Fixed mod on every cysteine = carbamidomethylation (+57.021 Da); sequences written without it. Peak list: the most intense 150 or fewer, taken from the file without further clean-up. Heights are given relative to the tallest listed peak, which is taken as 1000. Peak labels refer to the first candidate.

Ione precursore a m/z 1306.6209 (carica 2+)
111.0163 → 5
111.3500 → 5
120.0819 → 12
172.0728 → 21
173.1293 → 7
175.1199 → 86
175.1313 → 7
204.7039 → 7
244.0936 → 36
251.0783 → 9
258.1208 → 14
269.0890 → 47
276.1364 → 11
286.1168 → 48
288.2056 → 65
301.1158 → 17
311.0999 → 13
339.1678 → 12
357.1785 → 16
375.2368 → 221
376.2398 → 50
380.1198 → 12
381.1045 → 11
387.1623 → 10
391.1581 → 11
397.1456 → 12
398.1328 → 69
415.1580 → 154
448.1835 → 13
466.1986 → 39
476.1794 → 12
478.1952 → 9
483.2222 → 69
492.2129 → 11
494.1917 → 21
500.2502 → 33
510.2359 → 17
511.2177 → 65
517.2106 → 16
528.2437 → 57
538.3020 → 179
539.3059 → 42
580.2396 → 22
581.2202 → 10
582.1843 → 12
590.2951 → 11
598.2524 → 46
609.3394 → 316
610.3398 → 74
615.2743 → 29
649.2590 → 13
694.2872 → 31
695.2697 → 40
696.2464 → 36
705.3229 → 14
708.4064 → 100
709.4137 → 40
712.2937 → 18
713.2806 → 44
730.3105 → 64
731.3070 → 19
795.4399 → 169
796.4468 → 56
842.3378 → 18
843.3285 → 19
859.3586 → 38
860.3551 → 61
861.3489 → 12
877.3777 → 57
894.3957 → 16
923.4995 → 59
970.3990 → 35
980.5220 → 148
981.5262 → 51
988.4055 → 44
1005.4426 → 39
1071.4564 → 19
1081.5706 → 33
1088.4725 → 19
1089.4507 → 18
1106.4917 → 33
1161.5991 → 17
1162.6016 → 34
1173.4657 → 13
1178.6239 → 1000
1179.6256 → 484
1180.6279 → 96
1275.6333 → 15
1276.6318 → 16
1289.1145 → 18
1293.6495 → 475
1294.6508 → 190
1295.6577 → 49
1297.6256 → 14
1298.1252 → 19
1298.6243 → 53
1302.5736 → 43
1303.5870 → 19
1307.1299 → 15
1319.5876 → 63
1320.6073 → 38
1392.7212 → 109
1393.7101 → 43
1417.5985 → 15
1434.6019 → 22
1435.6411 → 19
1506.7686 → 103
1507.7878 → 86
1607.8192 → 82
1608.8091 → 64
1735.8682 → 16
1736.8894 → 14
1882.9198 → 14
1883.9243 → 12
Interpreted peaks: y1 (175.1199), y2 (288.2056), y3 (375.2368), y4 (538.3020), y5 (609.3394), y6 (708.4064), y7 (795.4399), y8 (923.4995), y9 (980.5220), y10 (1081.5706), y11 (1178.6239), y12 (1293.6495), y13 (1392.7212), y14 (1506.7686), y15 (1607.8192), y16 (1735.8682), y17 (1882.9198), b2 (172.0728), b3 (286.1168), b4 (415.1580), b5 (528.2437), b6 (615.2743), b7 (730.3105), b8 (877.3777), b9 (1005.4426), b10 (1106.4917), b12 (1319.5876), y11-NH3 (1161.5991), y12-H2O (1275.6333), y12-NH3 (1276.6318), b3-NH3 (269.0890), b4-H2O (397.1456), b4-NH3 (398.1328), b5-H2O (510.2359), b5-NH3 (511.2177), b6-NH3 (598.2524), b7-H2O (712.2937), b7-NH3 (713.2806), b8-H2O (859.3586), b8-NH3 (860.3551), b9-NH3 (988.4055), b10-H2O (1088.4725), b10-NH3 (1089.4507), b12-NH3 (1302.5736), b13-NH3 (1417.5985), a3 (258.1208), a4 (387.1623), a5 (500.2502), parent-H2O++ (1297.6256), int. NE (244.0936), int. FQ (276.1364), int. GNE (301.1158), int. NEL-H2O (339.1678), int. NEL (357.1785), int. SDFQ (478.1952), int. DFQT (492.2129), Imm-F (120.0819), y3 isotope (376.2398), y4 isotope (539.3059), y5 isotope (610.3398), y6 isotope (709.4137), b7 isotope (731.3070), y7 isotope (796.4468), y9 isotope (981.5262), y11 isotope (1179.6256), y11 2nd isotope (1180.6279), y12 isotope (1294.6508), y12 2nd isotope (1295.6577), parent-H2O++ isotope (1298.1252), parent-H2O++ 2nd isotope (1298.6243), b12-NH3 isotope (1303.5870), y15 isotope (1608.8091), y17 isotope (1883.9243)
Proposed peptide: NGNELSDFQTNVDPTGQSVAYSIR [99%]
Theoretical neutral mass: 2611.2150 Da
Mass error: +4.7 ppm
Bonds covered: 22 of 23
Protein: Signal-regulatory protein gamma (SIRPG, Q9P1W8)
Observed mass: 2611.227 Da

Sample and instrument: The sample was sourced from Homo sapiens. The protein sample was treated with trypsin for digestion. Method used for fragmentation: HCD.